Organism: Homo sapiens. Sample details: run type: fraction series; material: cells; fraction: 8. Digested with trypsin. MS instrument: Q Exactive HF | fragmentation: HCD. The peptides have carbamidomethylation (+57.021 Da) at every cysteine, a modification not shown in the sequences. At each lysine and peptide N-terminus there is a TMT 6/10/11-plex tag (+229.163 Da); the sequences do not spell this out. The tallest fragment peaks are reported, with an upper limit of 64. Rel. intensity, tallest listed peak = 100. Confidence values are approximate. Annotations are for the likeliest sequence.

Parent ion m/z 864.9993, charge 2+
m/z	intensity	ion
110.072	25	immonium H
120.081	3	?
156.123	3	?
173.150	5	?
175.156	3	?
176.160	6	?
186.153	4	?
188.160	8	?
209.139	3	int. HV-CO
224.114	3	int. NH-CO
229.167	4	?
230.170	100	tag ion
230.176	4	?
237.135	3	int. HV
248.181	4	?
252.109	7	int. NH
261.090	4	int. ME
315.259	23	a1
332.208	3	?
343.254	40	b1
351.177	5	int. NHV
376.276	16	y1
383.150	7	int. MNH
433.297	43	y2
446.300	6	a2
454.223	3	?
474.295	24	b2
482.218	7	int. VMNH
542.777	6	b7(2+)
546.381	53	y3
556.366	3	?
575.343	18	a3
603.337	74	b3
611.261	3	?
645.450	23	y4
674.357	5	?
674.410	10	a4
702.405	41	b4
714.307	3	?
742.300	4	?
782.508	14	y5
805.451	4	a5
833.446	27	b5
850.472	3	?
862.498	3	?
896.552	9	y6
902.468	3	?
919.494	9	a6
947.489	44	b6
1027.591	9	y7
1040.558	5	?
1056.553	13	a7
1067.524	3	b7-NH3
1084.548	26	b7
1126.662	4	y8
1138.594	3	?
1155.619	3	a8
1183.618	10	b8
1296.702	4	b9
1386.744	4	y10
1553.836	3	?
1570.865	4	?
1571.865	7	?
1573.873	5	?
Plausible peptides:
1. LMEVMNHVLGK (confident, 99%)
Modified residues: only the fixed ones; Elemental formula: C71[13C]8H135N17[15N]2O19S2; Monoisotopic mass: 1727.9832 Da; Cleavages seen: 10 of 10; Organism: Homo sapiens; Stretches of unproven order: none